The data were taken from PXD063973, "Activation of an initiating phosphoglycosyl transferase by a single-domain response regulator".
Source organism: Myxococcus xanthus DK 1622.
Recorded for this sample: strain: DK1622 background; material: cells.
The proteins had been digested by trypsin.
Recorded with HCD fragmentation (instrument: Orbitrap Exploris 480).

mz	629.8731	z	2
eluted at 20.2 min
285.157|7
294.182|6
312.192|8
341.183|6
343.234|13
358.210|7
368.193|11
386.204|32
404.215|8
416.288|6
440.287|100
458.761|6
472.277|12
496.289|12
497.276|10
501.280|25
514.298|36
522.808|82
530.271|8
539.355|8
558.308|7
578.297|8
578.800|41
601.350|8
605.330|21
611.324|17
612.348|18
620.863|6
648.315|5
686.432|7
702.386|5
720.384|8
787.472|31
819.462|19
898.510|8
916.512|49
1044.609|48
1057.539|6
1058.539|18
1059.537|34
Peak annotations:
440.287 y_4+
539.355 y_5+ +V
787.472 y_7+ +TF
1044.609 y_9+ +KE
522.808 y_9++
343.234 b_3+ +TIK
472.277 b_4+ +E
819.462 b_7+ +TFV
916.512 b_8+ +P
458.761 b_8++
514.298 y_9-NH3++
702.386 b_6-H2O+
898.510 b_8-H2O+
620.863 prec-H2O++
294.182 int(VPP)
Candidates, best first:
1) TIKETFVPPVK: very strong, 99%
Modified residues: none | Formula: C60H99N13O16 | Calculated monoisotopic mass: 1257.7333 Da | Error: -1.3 ppm | Matched intensity: 56% | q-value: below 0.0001 | Protein's organism: Myxococcus xanthus | Neutral mass: 1257.732 Da